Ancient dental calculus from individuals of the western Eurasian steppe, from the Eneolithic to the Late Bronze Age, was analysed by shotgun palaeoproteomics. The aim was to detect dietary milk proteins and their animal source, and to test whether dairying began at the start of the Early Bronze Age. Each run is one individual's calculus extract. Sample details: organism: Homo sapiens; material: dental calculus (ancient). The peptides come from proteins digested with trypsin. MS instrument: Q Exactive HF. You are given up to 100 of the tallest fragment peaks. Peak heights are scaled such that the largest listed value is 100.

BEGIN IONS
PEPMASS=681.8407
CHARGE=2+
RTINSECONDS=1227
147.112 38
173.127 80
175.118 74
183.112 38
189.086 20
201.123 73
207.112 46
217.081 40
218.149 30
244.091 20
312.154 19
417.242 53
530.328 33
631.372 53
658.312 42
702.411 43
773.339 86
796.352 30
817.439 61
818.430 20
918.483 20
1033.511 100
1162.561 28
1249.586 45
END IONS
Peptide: ISEDTDATLAQAK (0.99)
Modified residues: none; Calculated monoisotopic mass: 1361.6674 Da; Share of listed intensity explained: 71%; Cleavages seen: 11 of 12; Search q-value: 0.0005; Stretches of unproven order: A10-Q11
What each peak is: y1 at 147.112; a2 at 173.127; b2-H2O at 183.112; internal-SE-CO at 189.086; b2 at 201.123; internal-SE at 217.081; y2 at 218.149; b3-H2O at 312.154; y4 at 417.242; y5 at 530.328; y6 at 631.372; y7 at 702.411; y8 at 817.439; y9 at 918.483; y10 at 1033.511; y11 at 1162.561; y12 at 1249.586